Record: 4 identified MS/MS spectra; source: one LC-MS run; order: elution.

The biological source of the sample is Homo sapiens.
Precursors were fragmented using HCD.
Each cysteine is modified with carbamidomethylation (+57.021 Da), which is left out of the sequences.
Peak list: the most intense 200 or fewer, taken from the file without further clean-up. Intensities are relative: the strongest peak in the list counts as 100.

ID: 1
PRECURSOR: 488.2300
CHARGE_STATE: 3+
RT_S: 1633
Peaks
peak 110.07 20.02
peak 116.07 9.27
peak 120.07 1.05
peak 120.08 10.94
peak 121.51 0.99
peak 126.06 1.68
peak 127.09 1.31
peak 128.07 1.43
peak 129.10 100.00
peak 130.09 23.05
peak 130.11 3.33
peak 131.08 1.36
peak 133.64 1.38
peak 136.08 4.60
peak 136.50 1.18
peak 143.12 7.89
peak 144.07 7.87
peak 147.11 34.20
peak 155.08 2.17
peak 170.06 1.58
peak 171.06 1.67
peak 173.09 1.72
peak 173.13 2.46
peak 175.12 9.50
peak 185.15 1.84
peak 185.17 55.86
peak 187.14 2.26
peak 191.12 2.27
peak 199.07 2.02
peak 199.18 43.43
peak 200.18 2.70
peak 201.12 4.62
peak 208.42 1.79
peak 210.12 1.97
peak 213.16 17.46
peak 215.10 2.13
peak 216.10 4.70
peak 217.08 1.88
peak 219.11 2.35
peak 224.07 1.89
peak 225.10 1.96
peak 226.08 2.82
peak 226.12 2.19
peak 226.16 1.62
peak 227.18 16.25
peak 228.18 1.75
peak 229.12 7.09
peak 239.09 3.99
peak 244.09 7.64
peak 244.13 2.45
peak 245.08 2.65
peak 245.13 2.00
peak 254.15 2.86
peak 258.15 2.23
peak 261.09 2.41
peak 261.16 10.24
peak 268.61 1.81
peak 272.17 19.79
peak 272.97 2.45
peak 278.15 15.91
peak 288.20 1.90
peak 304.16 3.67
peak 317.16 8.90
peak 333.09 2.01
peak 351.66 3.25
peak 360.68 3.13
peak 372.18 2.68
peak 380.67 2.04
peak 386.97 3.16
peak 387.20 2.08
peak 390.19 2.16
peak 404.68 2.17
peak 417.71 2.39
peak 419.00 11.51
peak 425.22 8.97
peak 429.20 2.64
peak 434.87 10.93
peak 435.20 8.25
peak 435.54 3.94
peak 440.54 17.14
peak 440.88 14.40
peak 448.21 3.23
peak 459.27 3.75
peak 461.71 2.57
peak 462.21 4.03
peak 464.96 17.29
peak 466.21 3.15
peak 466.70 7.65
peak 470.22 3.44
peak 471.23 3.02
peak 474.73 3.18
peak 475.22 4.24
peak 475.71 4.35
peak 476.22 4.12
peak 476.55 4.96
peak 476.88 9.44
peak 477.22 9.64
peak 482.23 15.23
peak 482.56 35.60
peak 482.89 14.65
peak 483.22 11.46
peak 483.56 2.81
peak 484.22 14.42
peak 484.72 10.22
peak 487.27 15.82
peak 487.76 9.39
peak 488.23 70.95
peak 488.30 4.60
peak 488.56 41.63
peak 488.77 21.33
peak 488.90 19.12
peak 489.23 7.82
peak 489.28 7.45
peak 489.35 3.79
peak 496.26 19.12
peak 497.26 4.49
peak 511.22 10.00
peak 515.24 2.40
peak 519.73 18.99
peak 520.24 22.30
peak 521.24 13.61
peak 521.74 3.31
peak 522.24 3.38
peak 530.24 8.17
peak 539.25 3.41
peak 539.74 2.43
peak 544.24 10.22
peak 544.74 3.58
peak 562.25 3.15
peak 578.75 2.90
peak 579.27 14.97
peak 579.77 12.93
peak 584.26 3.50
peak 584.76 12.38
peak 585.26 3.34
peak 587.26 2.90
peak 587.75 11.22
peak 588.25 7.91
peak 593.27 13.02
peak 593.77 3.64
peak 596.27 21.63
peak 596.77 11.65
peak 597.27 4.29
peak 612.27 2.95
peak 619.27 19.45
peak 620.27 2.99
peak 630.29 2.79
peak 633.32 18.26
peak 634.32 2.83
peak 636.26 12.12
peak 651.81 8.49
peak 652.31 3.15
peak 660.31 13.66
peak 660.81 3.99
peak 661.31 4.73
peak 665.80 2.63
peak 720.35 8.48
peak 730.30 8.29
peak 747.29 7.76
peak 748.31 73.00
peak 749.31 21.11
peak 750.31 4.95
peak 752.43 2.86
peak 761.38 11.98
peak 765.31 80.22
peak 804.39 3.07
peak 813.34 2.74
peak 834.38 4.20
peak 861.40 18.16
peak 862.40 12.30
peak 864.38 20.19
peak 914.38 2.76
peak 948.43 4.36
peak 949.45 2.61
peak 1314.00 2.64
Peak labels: 147.11 [y1]; 278.15 [y2]; 425.22 [y3]; 496.26 [y4]; 633.32 [y5]; 317.16 [y5 2+]; 720.35 [y6]; 360.68 [y6 2+]; 834.38 [y7]; 417.71 [y7 2+]; 948.43 [y8]; 474.73 [y8 2+]; 539.25 [y9 2+]; 596.27 [y10 2+]; 660.31 [y11 2+]; 440.54 [y11 3+]; 144.07 [b1]; 515.24 [b4]; 484.22 [b8 2+]; 519.73 [b9 2+]; 593.27 [b10 2+]; 129.10 [y1-H2O]; 130.09 [y1-NH3]; 466.21 [y8-NH3 2+]; 530.24 [y9-H2O 2+]; 587.26 [y10-H2O 2+]; 587.75 [y10-NH3 2+]; 651.81 [y11-NH3 2+]; 254.15 [b2-H2O]; 128.07 [b2-NH3 2+]; 612.27 [b5-NH3]; 813.34 [b7-NH3]; 475.22 [b8-H2O 2+]; 475.71 [b8-NH3 2+]; 511.22 [b9-NH3 2+]; 584.26 [b10-H2O 2+]; 584.76 [b10-NH3 2+]; 116.07 [a1]; 482.23 [precursor-H2O 3+]; 482.56 [precursor-NH3 3+]; 488.23 [precursor 3+]; 110.07 [Imm-H]; 120.08 [Imm-F]; 130.11 [y1-H2O isotope]; 440.88 [y11 3+ isotope]; 482.89 [precursor-NH3 3+ isotope]; 483.22 [precursor-NH3 3+ 2nd isotope]; 483.56 [precursor-NH3 3+ 3rd isotope]; 484.72 [b8 2+ isotope]; 488.56 [precursor 3+ isotope]; 488.90 [precursor 3+ 2nd isotope]; 489.23 [precursor 3+ 3rd isotope]; 497.26 [y4 isotope]; 539.74 [y9 2+ isotope]; 585.26 [b10-NH3 2+ isotope]; 588.25 [y10-NH3 2+ isotope]; 593.77 [b10 2+ isotope]; 596.77 [y10 2+ isotope]; 597.27 [y10 2+ 2nd isotope]; 652.31 [y11-NH3 2+ isotope]; 660.81 [y11 2+ isotope]; 661.31 [y11 2+ 2nd isotope]
Best candidate: [+42.0106]-TKNENNSHAFMK (confident)
Chemical formula: C61H95N19O21S; Cleavages seen: 11 of 11

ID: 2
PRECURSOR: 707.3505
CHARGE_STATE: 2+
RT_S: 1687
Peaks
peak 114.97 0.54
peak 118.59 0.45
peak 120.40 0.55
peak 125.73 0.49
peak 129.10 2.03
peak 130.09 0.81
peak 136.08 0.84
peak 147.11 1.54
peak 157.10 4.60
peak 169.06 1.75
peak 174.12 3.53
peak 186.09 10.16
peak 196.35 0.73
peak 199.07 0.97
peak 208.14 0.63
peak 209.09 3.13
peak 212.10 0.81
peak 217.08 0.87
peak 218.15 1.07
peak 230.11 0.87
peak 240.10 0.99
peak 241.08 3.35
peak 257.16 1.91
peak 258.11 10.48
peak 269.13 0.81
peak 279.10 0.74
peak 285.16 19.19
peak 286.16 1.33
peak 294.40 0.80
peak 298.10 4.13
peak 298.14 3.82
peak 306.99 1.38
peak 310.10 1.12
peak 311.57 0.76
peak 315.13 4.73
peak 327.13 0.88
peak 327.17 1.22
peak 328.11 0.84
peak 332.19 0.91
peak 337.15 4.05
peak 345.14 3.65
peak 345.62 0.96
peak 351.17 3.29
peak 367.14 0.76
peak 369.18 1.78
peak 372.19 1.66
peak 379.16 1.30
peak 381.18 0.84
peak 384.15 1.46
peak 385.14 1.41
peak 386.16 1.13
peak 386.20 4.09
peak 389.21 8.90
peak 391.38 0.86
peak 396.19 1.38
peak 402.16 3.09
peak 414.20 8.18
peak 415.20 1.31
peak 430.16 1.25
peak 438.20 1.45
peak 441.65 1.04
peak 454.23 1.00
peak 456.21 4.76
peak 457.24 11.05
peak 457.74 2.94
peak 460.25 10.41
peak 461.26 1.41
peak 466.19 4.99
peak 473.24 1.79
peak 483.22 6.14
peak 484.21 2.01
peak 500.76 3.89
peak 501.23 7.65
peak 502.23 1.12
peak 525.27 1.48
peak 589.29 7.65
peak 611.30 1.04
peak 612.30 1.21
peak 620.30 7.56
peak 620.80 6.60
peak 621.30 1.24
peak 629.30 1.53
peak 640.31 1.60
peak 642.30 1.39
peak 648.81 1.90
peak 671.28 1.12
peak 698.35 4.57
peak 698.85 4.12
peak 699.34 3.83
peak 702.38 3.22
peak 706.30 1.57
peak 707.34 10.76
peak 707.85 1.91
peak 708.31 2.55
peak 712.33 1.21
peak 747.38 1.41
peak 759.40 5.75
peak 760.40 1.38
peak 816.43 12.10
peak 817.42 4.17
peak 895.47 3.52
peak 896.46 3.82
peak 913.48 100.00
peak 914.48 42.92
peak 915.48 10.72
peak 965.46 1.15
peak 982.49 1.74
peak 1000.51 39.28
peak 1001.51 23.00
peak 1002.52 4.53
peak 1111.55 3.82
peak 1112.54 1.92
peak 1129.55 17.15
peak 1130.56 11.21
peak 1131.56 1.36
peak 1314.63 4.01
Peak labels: 147.11 [y1]; 218.15 [y2]; 332.19 [y3]; 389.21 [y4]; 460.25 [y5]; 589.29 [y6]; 702.38 [y7]; 759.40 [y8]; 816.43 [y9]; 913.48 [y10]; 457.24 [y10 2+]; 1000.51 [y11]; 500.76 [y11 2+]; 1129.55 [y12]; 629.30 [y13 2+]; 1314.63 [y14]; 157.10 [b2]; 285.16 [b3]; 414.20 [b4]; 501.23 [b5]; 712.33 [b8]; 130.09 [y1-NH3]; 372.19 [y4-NH3]; 895.47 [y10-H2O]; 896.46 [y10-NH3]; 982.49 [y11-H2O]; 1111.55 [y12-H2O]; 620.30 [y13-H2O 2+]; 648.81 [y14-H2O 2+]; 396.19 [b4-H2O]; 483.22 [b5-H2O]; 129.10 [a2]; 257.16 [a3]; 386.20 [a4]; 473.24 [a5]; 698.35 [precursor-H2O 2+]; 186.09 [int(GQ)]; 199.07 [int(ES-H2O)]; 212.10 [int(PGG)]; 217.08 [int(ES)]; 230.11 [int(QE-CO)]; 240.10 [int(QE-H2O)]; 258.11 [int(QE)]; 315.13 [int(GQE)]; 327.13 [int(QES-H2O)]; 345.14 [int(QES)]; 402.16 [int(GQES)]; 454.23 [int(PGGLE)]; 525.27 [int(PGGLEA)]; 286.16 [b3 isotope]; 415.20 [b4 isotope]; 457.74 [y10 2+ isotope]; 461.26 [y5 isotope]; 502.23 [b5 isotope]; 620.80 [y13-H2O 2+ isotope]; 621.30 [y13-H2O 2+ 2nd isotope]; 698.85 [precursor-H2O 2+ isotope]; 699.34 [precursor-H2O 2+ 2nd isotope]; 760.40 [y8 isotope]; 914.48 [y10 isotope]; 915.48 [y10 2nd isotope]; 1001.51 [y11 isotope]; 1002.52 [y11 2nd isotope]; 1112.54 [y12-H2O isotope]; 1130.56 [y12 isotope]; 1131.56 [y12 2nd isotope]
Best candidate: VGQESPGGLEAGNAK (confident)
Chemical formula: C58H96N18O23; Cleavages seen: 14 of 14

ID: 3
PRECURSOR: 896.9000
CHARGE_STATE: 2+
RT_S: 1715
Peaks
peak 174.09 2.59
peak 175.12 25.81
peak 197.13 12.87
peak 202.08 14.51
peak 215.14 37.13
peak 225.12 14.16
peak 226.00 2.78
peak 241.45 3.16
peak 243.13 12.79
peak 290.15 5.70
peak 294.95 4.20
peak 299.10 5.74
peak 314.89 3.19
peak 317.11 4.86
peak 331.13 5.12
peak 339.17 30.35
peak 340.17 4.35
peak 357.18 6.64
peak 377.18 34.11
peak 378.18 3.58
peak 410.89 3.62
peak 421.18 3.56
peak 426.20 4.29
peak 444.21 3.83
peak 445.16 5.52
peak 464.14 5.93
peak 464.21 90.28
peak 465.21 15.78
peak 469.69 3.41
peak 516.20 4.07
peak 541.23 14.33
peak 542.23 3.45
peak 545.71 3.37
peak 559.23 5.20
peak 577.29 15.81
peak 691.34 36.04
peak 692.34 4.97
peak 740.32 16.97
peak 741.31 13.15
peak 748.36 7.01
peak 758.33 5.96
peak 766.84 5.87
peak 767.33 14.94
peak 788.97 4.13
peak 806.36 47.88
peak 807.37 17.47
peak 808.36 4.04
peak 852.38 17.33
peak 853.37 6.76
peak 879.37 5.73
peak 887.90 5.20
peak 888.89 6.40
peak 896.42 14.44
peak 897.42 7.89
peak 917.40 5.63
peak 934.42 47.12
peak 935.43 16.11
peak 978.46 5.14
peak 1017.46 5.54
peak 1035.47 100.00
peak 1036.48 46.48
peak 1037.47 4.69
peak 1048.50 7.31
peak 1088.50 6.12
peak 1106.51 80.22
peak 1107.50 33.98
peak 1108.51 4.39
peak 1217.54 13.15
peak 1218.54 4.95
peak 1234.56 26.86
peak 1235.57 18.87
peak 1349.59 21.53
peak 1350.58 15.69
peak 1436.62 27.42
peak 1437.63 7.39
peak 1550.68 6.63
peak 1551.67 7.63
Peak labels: 806.36 [y8]; 934.42 [y9]; 1035.47 [y10]; 1106.51 [y11]; 1234.56 [y12]; 1349.59 [y13]; 1436.62 [y14]; 1550.68 [y15]; 243.13 [b2]; 357.18 [b3]; 444.21 [b4]; 559.23 [b5]; 758.33 [b7]; 917.40 [y9-NH3]; 1017.46 [y10-H2O]; 1088.50 [y11-H2O]; 1217.54 [y12-NH3]; 766.84 [y15-H2O 2+]; 767.33 [y15-NH3 2+]; 225.12 [b2-H2O]; 339.17 [b3-H2O]; 426.20 [b4-H2O]; 541.23 [b5-H2O]; 740.32 [b7-H2O]; 741.31 [b7-NH3]; 215.14 [a2]; 887.90 [precursor-H2O 2+]; 174.09 [int(NS-CO)]; 202.08 [int(NS)]; 299.10 [int(NSD-H2O)]; 317.11 [int(NSD)]; 331.13 [int(SDQ)]; 340.17 [b3-H2O isotope]; 542.23 [b5-H2O isotope]; 807.37 [y8 isotope]; 808.36 [y8 2nd isotope]; 935.43 [y9 isotope]; 1036.48 [y10 isotope]; 1218.54 [y12-NH3 isotope]; 1235.57 [y12 isotope]; 1437.63 [y14 isotope]; 1551.67 [y15 isotope]
Best candidate: EINSDQATQGN[+0.9840]ISSDRG (fairly confident)
Chemical formula: C69H113N23O33; Cleavages seen: 8 of 16

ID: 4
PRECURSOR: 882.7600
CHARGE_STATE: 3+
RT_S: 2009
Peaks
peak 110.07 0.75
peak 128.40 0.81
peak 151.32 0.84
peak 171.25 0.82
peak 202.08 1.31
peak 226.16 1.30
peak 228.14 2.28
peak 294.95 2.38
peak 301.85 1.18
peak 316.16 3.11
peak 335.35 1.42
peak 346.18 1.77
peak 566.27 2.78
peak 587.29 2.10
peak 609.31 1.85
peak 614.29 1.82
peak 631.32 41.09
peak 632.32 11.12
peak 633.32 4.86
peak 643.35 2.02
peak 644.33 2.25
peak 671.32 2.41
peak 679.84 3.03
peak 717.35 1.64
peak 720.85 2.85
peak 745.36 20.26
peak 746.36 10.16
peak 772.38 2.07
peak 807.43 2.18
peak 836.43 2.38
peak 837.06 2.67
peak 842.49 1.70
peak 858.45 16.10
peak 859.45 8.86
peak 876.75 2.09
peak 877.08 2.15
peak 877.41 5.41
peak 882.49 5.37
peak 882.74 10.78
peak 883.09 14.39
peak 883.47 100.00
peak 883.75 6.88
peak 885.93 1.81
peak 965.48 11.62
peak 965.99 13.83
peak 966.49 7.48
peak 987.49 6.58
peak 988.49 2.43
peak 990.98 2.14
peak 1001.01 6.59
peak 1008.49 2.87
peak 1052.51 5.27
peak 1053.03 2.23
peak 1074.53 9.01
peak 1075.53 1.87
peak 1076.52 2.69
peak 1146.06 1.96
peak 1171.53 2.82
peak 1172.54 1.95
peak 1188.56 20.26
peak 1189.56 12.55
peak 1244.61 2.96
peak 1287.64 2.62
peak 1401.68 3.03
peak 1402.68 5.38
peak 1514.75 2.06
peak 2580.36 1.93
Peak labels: 346.18 [y3]; 631.32 [y6]; 316.16 [y6 2+]; 745.36 [y7]; 858.45 [y8]; 987.49 [y9]; 1074.53 [y10]; 1188.56 [y11]; 1287.64 [y12]; 1401.68 [y13]; 1514.75 [y14]; 1052.51 [y20 2+]; 644.33 [b6]; 1008.49 [b19 2+]; 614.29 [y6-NH3]; 1171.53 [y11-NH3]; 1244.61 [y24-NH3 2+]; 671.32 [b13-H2O 2+]; 720.85 [b14-H2O 2+]; 885.93 [b17-H2O 2+]; 876.75 [precursor-H2O 3+]; 202.08 [int(SN)]; 228.14 [int(NI)]; 632.32 [y6 isotope]; 633.32 [y6 2nd isotope]; 746.36 [y7 isotope]; 859.45 [y8 isotope]; 877.08 [precursor-H2O 3+ isotope]; 988.49 [y9 isotope]; 1075.53 [y10 isotope]; 1172.54 [y11-NH3 isotope]; 1189.56 [y11 isotope]
Best candidate: [+42.0106]-VRSTGTETGSNINVNSELNPSTGNR (confident)
Chemical formula: C105H176N36O44; Cleavages seen: 12 of 24